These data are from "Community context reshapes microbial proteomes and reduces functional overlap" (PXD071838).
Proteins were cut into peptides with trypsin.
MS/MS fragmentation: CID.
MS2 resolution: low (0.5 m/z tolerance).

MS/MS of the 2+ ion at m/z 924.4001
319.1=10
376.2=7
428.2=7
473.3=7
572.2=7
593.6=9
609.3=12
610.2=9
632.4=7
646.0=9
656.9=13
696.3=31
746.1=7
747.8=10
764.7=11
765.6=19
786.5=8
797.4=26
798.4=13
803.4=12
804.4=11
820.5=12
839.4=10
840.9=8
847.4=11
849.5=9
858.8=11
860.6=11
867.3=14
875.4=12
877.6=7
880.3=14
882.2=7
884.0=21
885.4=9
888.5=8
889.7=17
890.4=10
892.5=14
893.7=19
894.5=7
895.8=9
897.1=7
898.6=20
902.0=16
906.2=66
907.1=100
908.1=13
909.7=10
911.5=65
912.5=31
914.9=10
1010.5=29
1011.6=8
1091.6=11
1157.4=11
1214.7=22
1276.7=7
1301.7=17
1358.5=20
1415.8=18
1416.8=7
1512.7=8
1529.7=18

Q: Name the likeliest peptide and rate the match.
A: {"NGFNGGSGFVNTSTM(+15.99)DAR": 0.99}

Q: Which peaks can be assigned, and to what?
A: 319.1 -> b3 | 473.3 -> b5-NH3 | 609.3 -> y5 | 696.3 -> y6 | 765.6 -> y15²⁺ | 797.4 -> y7 | 798.4 -> y7 M+1 | 911.5 -> y8 | 912.5 -> y8 M+1 | 1010.5 -> y9 | 1011.6 -> y9 M+1 | 1214.7 -> y11 | 1301.7 -> y12 | 1358.5 -> y13 | 1415.8 -> y14 | 1416.8 -> y14 M+1 | 1512.7 -> y15-NH3 | 1529.7 -> y15

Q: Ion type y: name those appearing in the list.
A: y5, y6, y7, y8, y9, y11, y12, y13, y14 and y15.

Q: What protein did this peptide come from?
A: Beta-xylanase (SAMN02745229_03062, A0A1M6B0Z7, Butyrivibrio fibrisolvens), residues 156 to 173.